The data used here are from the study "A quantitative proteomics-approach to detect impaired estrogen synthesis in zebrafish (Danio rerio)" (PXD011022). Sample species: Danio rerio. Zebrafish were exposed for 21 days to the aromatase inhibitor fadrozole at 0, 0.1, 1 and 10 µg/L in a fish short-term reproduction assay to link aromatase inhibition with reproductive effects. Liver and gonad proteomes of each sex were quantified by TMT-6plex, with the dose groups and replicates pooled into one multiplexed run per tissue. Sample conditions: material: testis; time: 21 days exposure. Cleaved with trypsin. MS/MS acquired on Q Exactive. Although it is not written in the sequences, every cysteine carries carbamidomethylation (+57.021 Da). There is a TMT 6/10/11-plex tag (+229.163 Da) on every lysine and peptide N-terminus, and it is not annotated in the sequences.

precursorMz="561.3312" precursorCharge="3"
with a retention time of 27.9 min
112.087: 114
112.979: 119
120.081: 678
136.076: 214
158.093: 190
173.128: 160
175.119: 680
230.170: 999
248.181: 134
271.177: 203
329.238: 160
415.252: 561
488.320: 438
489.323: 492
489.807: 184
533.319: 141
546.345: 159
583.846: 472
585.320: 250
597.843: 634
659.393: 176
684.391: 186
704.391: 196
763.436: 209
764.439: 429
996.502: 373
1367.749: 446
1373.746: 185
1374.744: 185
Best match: VKYESELSIR
Conf.: almost certain
Molecular formula: C70[13C]8H130N16[15N]2O22
Calculated monoisotopic mass: 1680.9816 Da
Observed mass: 1680.972 Da
Order taken from the database: Y3-E4, L7-I9
Peak labels:
m/z 230.170: tag ion
m/z 175.119: y1
m/z 597.843: b6(2+)
m/z 488.320: y4
m/z 996.502: y8
m/z 136.076: immonium Y
m/z 271.177: y2-17
m/z 704.391: y6
m/z 158.093: y1-17
m/z 489.807: b4(2+)
m/z 329.238: b1
m/z 533.319: b5(2+)
m/z 112.087: immonium R-17